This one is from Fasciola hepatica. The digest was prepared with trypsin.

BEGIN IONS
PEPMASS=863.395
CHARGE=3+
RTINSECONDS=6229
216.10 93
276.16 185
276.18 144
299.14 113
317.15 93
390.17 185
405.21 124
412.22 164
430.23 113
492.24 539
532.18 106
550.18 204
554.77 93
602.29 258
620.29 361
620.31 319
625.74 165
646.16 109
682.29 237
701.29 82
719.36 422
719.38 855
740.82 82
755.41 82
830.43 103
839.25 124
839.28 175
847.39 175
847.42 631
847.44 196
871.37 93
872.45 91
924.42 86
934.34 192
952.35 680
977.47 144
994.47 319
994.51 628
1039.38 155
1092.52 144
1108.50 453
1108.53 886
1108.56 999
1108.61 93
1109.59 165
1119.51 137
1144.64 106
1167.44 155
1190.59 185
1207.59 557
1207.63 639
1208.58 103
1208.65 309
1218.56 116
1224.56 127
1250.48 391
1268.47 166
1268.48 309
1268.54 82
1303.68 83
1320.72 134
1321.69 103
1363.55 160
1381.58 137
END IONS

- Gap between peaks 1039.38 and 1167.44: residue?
  That is a gap of 128.06, so it matches glutamine (Q) (residue mass 128.06).

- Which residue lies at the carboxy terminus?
  That is arginine (R).

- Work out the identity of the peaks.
  int SQ = 216.10 | y2 = 276.16 | y3 = 405.21 | y4 = 492.24 | b5-H2O = 532.18 | y9^2 = 554.77 | y5-H2O = 602.29 | y5 = 620.31 | y6 = 719.38 | y7 = 847.42 | b8-H2O = 934.34 | b8 = 952.35 | y8-NH3 = 977.47 | y8 = 994.51 | b9 = 1039.38 | y9 = 1108.53 | b10 = 1167.44 | y10-NH3 = 1190.59 | y10 = 1207.59 | b11-H2O = 1250.48 | b11 = 1268.48 | y11-NH3 = 1303.68 | b12-H2O = 1363.55 | b12 = 1381.58

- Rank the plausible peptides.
  SSC(cam)SQC(cam)EISQTLVNFQVQSETR (prob. 0.99)

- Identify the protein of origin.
  UPAR/Ly6 domain-containing protein (D915_008996, A0A4E0R298), residues 43 to 64.

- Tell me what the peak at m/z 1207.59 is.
  m/z 1207.59: y10, the last 10 residues (VNFQVQSETR), charge 1+.

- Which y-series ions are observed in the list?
  y2, y3, y4, y5, y6, y7, y8, y9 and y10.